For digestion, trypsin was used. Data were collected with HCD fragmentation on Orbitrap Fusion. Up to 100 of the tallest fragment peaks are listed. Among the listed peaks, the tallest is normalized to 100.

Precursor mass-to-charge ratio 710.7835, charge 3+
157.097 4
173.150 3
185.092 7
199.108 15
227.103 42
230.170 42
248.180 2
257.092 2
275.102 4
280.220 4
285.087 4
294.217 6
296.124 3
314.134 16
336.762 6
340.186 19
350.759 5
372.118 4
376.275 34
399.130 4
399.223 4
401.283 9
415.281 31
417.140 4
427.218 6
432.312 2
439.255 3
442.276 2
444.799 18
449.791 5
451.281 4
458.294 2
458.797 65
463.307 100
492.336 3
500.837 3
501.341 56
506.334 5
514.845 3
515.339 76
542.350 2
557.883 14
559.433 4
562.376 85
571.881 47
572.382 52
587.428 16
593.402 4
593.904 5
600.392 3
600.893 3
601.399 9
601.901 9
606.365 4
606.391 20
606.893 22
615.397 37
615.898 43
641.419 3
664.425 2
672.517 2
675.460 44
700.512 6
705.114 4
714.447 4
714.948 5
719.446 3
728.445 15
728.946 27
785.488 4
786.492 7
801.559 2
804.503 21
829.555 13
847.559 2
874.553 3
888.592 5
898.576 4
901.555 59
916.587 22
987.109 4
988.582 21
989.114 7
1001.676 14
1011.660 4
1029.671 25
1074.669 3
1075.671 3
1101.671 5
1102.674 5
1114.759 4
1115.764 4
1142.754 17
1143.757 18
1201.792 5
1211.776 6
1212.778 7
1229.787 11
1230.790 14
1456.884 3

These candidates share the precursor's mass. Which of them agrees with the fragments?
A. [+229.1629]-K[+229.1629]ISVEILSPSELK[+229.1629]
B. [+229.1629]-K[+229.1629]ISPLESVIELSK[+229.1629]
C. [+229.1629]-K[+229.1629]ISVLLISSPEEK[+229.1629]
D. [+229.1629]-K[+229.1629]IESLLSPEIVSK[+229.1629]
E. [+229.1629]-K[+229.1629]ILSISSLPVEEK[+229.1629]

It's D: [+229.1629]-K[+229.1629]IESLLSPEIVSK[+229.1629]. b and y ions matched to peaks: 5 for A, 6 for B, 5 for C, 24 for D and 5 for E.

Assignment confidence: 0.99
Peak annotations: 157.097: int(SP-CO); 185.092: int(SP); 199.108: int(PE-CO); 227.103: int(PE); 230.170: cleaved tag; 294.217: b(1)^2+; 296.124: int(SPE-H2O); 314.134: int(SPE); 340.186: int(PEI); 350.759: b(2)^2+; 376.275: y(1); 415.281: b(3)^2+; 427.218: int(LSPE); 439.255: int(PEIV); 442.276: y(6)-H2O^2+; 449.791: b(4)-H2O^2+; 451.281: y(6)^2+; 458.797: b(4)^2+; 463.307: y(2); 506.334: b(5)-H2O^2+; 515.339: b(5)^2+; 559.433: a(1); 562.376: y(3); 571.881: b(6)^2+; 572.382: b(6)^2+ M+1; 587.428: b(1); 606.391: b(7)-H2O^2+; 606.893: b(7)-H2O^2+ M+1; 615.397: b(7)^2+; 615.898: b(7)^2+ M+1; 672.517: a(2); 675.460: y(4); 700.512: b(2); 705.114: parent-NH3^3+; 719.446: b(9)-H2O^2+; 728.445: b(9)^2+; 786.492: y(5)-H2O; 801.559: a(3); 804.503: y(5); 829.555: b(3); 888.592: a(4); 898.576: b(4)-H2O; 901.555: y(6); 916.587: b(4); 988.582: y(7); 1001.676: a(5); 1011.660: b(5)-H2O; 1029.671: b(5); 1101.671: y(8); 1102.674: y(8) M+1; 1114.759: a(6); 1115.764: a(6) M+1; 1142.754: b(6); 1143.757: b(6) M+1; 1201.792: a(7); 1211.776: b(7)-H2O; 1212.778: b(7)-H2O M+1; 1229.787: b(7); 1230.790: b(7) M+1